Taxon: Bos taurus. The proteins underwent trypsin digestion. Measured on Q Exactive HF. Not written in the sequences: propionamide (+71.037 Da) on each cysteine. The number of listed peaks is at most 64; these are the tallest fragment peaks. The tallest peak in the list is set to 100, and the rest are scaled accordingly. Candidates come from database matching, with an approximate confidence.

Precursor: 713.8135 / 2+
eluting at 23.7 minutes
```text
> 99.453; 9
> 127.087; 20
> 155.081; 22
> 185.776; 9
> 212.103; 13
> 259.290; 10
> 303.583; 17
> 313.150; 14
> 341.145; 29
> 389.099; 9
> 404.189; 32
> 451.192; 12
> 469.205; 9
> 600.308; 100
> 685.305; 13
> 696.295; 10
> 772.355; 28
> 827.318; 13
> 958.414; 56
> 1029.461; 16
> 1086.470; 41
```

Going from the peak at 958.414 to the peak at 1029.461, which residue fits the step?
The separation is 71.047, consistent with alanine (A) at residue mass 71.037.

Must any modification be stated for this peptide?
None to report.

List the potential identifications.
  GPGEGAGEGDPVGGRD 99%

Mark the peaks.
404.19: y4, 600.31: y6, 772.36: y8, 958.41: y10, 1029.46: y11, 1086.47: y12, 685.31: y15²⁺, 155.08: b2, 212.10: b3, 341.15: b4, 469.21: b6, 827.32: b10, 451.19: b6-H2O, 127.09: a2, 313.15: a4